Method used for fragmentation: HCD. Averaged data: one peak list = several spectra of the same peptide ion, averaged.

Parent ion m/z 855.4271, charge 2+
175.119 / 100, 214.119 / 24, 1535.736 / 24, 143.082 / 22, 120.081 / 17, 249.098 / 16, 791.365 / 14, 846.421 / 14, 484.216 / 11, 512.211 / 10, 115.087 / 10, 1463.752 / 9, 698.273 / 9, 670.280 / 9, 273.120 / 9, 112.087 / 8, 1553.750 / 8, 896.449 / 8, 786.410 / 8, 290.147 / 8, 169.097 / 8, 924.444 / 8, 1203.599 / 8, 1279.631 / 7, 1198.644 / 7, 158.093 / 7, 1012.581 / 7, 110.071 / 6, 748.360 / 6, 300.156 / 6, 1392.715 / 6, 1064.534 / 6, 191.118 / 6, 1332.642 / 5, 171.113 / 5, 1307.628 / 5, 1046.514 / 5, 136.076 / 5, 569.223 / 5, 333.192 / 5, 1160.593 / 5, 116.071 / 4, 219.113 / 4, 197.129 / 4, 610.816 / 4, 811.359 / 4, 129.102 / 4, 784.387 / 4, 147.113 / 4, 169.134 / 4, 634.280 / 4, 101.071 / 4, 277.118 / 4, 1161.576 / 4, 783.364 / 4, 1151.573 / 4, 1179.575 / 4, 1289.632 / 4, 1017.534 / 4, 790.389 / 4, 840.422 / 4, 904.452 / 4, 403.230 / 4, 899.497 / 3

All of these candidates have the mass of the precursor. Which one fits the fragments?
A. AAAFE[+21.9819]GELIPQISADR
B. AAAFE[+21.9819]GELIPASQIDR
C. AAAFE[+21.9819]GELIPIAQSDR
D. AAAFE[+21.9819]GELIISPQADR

The peptide is AAAFE[+21.9819]GELIPASQIDR (B).

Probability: 99%
Peaks accounted for:
101.071,immonium Q
112.087,immonium R-NH3
115.087,a2
120.081,immonium F
143.082,b2
158.093,y1-NH3
169.097,int. PA
175.119,y1
191.118,int. AF-CO
214.119,b3
219.113,int. AF
273.120,y2-NH3
290.147,y2
300.156,int. GEL
403.230,y3
484.216,a5
512.211,b5
670.280,a7
698.273,b7
783.364,a8
784.387,y14^2+
786.410,y7
811.359,b8
846.421,precursor-H2O^2+
896.449,a9
899.497,y8
924.444,b9
1012.581,y9
1151.573,a12
1179.575,b12
1198.644,y11
1279.631,a13
1307.628,b13
1332.642,y12-NH3
1535.736,b15